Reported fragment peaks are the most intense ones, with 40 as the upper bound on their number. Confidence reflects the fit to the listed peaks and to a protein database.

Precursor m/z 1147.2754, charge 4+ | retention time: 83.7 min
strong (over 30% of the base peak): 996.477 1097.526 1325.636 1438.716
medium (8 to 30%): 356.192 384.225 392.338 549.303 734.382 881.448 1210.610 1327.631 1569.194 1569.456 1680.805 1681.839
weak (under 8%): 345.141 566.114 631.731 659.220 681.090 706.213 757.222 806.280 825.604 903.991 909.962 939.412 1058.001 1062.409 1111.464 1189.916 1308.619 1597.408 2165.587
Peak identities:
- 1325.636: y12
- 1097.526: y10
- 1438.716: y13
- 996.477: y9
- 549.303: y5
- 1210.610: y11
- 881.448: y8
- 734.382: y7
- 356.192: internal NQL
- 384.225: y4-H2O
- 1308.619: y12-NH3
- 806.280: b6
- 345.141: b3
Potential peptides:
- TNEC[Carbamidomethyl]DWSSVFSQIAESHLDSEQNQLNQIDLTDFNAFGTPK | 90%
Mods: carbamidomethylation on C4
Elemental formula: C197H293N53O72S
Calculated monoisotopic mass: 4585.0616 Da
Share of listed intensity explained: 65%
Bond coverage: 10 of 39
Neutral mass: 4585.072 Da
Order not fixed by the main ion series: T1-E3, C4-W6, S7-Q27, N34-A35, F36-K40

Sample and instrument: The sample derives from Schistosoma mansoni. Conditions of this sample: material: esophageal fragment; time: adult, 45 days after mouse infection. enzyme=trypsin.